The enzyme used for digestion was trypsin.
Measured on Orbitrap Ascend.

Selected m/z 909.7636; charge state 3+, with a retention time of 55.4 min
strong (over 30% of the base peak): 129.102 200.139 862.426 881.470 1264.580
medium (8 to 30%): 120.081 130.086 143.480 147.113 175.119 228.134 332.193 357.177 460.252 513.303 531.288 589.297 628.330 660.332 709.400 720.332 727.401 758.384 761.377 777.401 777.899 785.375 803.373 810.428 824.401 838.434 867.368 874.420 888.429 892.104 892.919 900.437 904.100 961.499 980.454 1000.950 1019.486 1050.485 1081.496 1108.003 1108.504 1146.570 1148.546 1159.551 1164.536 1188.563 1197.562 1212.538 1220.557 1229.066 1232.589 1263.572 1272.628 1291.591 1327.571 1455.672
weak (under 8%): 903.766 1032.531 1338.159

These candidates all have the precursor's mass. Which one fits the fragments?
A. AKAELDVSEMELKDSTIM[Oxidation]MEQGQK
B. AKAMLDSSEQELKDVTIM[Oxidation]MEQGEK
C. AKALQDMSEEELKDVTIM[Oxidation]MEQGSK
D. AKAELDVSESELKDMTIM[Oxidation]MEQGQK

Candidate D, AKAELDVSESELKDMTIM[Oxidation]MEQGQK. Matched b and y ion counts: 20 for A, 4 for B, 6 for C and 26 for D.

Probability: 90%
Alternative assignments: AKAELDVSESELKDMTIMM[Oxidation]EQGQK (5%)
Fragment annotation for the first candidate:
* 147.113 = y_1
* 332.193 = y_3
* 460.252 = y_4
* 589.297 = y_5
* 720.332 = y_6
* 867.368 = y_7
* 980.454 = y_8
* 1081.496 = y_9
* 1212.538 = y_10
* 1327.571 = y_11
* 1455.672 = y_12
* 892.919 = y_15^2
* 1000.950 = y_17^2
* 1050.485 = y_18^2
* 1108.003 = y_19^2
* 1164.536 = y_20^2
* 1229.066 = y_21^2
* 1264.580 = y_22^2
* 200.139 = b_2
* 513.303 = b_5
* 628.330 = b_6
* 727.401 = b_7
* 1159.551 = b_11
* 1272.628 = b_12
* 758.384 = b_14^2
* 874.420 = b_16^2
* 129.102 = y_1-H2O
* 130.086 = y_1-NH3
* 803.373 = y_7-CH4SO
* 1148.546 = y_10-CH4SO
* 1263.572 = y_11-CH4SO
* 1220.557 = y_21-NH3^2
* 1232.589 = y_22-CH4SO^2
* 888.429 = p-CH4SO^3
* 903.766 = p-H2O^3
* 904.100 = p-NH3^3
* 1108.504 = y_19^2 iso1